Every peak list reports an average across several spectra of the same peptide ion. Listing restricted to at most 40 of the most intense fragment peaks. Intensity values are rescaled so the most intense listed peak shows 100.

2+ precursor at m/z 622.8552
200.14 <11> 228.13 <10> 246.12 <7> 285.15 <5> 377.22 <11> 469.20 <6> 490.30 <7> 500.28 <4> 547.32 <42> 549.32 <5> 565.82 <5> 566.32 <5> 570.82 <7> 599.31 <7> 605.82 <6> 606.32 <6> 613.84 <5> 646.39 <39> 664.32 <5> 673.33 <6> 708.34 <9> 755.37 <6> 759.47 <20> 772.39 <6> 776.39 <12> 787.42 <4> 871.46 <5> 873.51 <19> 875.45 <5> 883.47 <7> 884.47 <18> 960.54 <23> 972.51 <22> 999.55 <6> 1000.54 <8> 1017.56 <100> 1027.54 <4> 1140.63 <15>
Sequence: NLGSNLVGLMVK (99%)
Theoretical neutral mass: 1243.6958 Da; Residues the ladder does not order: M10-K12
Peaks accounted for: 377.22 (y3); 490.30 (y4); 547.32 (y5); 646.39 (y6); 759.47 (y7); 873.51 (y8); 960.54 (y9); 1017.56 (y10); 565.82 (y11(2+)); 228.13 (b2); 285.15 (b3); 599.31 (b6); 1000.54 (y10-NH3); 500.28 (y10-H2O(2+)); 469.20 (b5-NH3); 200.14 (a2); 613.84 (prec-H2O(2+)); 566.32 (y11(2+) isotope)

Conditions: The sample analysed here came from Zea mays. Method used for fragmentation: CID.